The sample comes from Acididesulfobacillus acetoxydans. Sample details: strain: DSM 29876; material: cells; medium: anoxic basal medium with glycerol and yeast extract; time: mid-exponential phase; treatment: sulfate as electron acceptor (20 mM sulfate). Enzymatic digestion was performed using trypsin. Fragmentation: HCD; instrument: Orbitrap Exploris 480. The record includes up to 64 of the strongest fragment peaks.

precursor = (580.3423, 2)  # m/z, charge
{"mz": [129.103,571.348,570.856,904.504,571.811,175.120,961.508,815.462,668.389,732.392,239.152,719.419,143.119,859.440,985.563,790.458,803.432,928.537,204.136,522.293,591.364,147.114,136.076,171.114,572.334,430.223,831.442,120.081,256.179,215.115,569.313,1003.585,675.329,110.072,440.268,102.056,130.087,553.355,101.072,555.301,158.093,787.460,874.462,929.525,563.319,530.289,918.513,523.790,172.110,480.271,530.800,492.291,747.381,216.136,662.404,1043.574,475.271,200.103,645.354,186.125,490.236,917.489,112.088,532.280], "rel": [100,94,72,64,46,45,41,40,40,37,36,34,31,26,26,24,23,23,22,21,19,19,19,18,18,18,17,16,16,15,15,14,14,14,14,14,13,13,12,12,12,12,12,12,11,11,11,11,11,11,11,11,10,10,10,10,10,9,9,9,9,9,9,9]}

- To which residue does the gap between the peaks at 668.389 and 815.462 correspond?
  Peak-to-peak difference 147.073; matches phenylalanine (F), residue mass 147.068.

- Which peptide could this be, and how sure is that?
  VRNAGAVFLGR
ID confidence: confident

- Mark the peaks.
  * 112.088 = immonium R-NH3
* 120.081 = immonium F
* 158.093 = y1-NH3
* 175.120 = y1
* 215.115 = y2-NH3
* 239.152 = b2-NH3
* 256.179 = b2
* 475.271 = y4-NH3
* 480.271 = b5-H2O
* 492.291 = y4
* 522.293 = y10-NH3²⁺
* 530.800 = y10²⁺
* 569.313 = b6
* 591.364 = y5
* 662.404 = y6
* 668.389 = b7
* 719.419 = y7
* 787.460 = a8
* 790.458 = y8
* 815.462 = b8
* 904.504 = y9
* 928.537 = b9
* 985.563 = b10
* 1043.574 = y10-NH3
Probable co-eluting peptide: QASAASLDEIR (2+), giving b2 200.103, y5 645.354, y6 732.392, y7 803.432, y8 874.462